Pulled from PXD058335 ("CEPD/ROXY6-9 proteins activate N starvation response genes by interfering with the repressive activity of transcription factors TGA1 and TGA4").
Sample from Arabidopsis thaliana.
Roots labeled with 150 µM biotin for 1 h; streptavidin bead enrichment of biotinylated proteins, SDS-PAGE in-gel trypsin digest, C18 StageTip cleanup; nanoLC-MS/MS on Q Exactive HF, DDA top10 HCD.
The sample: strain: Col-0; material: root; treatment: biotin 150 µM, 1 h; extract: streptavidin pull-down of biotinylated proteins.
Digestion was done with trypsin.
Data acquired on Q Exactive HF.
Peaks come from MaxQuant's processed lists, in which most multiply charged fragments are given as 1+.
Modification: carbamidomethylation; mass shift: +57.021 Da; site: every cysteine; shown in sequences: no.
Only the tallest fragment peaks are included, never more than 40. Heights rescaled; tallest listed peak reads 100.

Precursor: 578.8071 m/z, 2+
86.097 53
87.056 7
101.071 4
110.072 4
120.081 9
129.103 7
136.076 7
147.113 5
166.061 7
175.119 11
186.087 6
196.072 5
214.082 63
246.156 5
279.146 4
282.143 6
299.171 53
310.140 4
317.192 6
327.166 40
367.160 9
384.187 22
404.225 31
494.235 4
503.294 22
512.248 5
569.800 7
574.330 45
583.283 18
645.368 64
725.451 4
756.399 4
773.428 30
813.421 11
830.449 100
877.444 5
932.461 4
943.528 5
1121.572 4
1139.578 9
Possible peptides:
1. (+27.99)-ANLGQAAVSAAR: fairly high
Calculated mass: 1155.5996 Da | Error: +0.0 ppm | Share of listed intensity explained: 89% | Cleavages seen: 10 of 11 | Observed mass: 1155.600 Da
Explained peaks: {"immonium L/I": 86.10, "immonium N": 87.06, "immonium Q": 101.07, "y1": 175.12, "a2": 186.09, "b2-H2O": 196.07, "b2": 214.08, "y2": 246.16, "a3": 299.17, "b3-NH3": 310.14, "y3": 317.19, "b3": 327.17, "b4-NH3": 367.16, "b4": 384.19, "y4": 404.23, "b5-H2O": 494.24, "y5": 503.29, "b5": 512.25, "parent-H2O++": 569.80, "y6": 574.33, "b6": 583.28, "y7": 645.37, "y8-NH3": 756.40, "y8": 773.43, "y9-NH3": 813.42, "y9": 830.45, "y10": 943.53}